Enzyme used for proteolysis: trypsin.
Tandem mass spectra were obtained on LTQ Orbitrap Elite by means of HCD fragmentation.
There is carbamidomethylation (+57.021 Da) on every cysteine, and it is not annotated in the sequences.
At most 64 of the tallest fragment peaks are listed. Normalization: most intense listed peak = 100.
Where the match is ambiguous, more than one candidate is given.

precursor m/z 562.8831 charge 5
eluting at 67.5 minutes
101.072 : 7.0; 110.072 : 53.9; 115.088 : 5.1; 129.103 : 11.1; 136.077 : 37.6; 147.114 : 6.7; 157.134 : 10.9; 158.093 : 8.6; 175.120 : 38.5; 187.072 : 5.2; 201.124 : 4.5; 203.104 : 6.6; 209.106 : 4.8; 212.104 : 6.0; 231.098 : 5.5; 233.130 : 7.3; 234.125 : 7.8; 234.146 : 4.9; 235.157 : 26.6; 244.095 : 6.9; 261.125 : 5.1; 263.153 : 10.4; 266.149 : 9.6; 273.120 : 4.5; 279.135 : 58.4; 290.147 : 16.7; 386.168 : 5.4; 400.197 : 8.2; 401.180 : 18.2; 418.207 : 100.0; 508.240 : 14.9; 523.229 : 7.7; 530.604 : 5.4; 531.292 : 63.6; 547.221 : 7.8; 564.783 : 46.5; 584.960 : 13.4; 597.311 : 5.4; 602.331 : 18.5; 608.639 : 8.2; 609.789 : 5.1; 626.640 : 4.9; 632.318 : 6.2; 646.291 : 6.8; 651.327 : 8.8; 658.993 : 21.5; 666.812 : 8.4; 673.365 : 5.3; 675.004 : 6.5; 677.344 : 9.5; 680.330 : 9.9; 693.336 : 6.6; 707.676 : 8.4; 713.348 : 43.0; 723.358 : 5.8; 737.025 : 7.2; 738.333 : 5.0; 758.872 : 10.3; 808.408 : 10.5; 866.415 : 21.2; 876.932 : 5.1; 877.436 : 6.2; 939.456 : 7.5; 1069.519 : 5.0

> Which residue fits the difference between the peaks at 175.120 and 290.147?
The residue matching the gap of 115.027 is aspartate (D), residue mass 115.027.

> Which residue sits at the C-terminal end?
Arginine (R)

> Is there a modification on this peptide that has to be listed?
None.

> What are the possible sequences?
YPNQQEHLAHNIAVHAAGADAAIQDR, probability 99%

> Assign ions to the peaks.
418.21  y(3)
531.29  y(4)
110.07  Imm-H
713.35  b(20)+++
175.12  y(1)
136.08  Imm-Y
602.33  y(5)
401.18  y(3)-NH3
290.15  y(2)
584.96  b(15)+++
808.41  b(14)++
758.87  b(13)++
266.15  y(4)++
651.33  b(18)+++
158.09  y(1)-NH3
666.81  b(11)++
608.64  b(16)+++
400.20  y(3)-H2O
523.23  internal-QQEH
939.46  b(17)-NH3++
233.13  a(2)
737.03  b(21)+++
101.07  Imm-Q
244.10  internal-QD
675.00  b(19)+++
632.32  b(17)+++
877.44  b(15)++ isotope
212.10  internal-PN
723.36  b(12)++
386.17  internal-QQE
673.37  y(6)
187.07  internal-AD
261.13  b(2)
609.79  b(10)++
876.93  b(15)++
1069.52  b(20)++
209.11  internal-AH
273.12  y(2)-NH3